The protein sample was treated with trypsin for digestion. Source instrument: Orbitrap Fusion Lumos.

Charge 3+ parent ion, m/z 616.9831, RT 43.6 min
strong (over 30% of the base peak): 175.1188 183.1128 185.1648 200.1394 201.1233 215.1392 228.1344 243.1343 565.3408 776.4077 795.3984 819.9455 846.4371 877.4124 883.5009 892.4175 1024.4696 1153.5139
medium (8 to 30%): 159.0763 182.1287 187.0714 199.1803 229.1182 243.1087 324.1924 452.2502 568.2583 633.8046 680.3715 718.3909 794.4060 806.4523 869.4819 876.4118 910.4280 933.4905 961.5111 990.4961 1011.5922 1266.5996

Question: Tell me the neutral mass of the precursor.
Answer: From (m/z − 1.00728) × 3 we get 1847.927 Da.

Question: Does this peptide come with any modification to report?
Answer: No.

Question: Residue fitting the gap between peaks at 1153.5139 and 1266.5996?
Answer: Peak-to-peak difference 113.0857; matches leucine or isoleucine (L/I), residue mass 113.0841.

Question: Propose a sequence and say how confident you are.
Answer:
* QVIEILENDDDYVKR | 99%

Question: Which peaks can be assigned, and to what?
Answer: y1 = 175.1188; a2 = 200.1394; b2 = 228.1344; b3-NH3 = 324.1924; b4-H2O = 452.2502; y4 = 565.3408; y9-H2O²⁺ = 568.2583; y10²⁺ = 633.8046; y5 = 680.3715; y6 = 795.3984; y7-H2O = 892.4175; y7 = 910.4280; y8 = 1024.4696; y9 = 1153.5139; y10 = 1266.5996

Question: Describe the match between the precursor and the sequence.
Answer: Calculation gives m/z 616.9828, hence an error of +0.5 ppm.

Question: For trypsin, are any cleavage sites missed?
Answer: Yes, 1: after K14.

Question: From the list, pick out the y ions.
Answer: y1, y4, y5, y6, y7, y8, y9 and y10.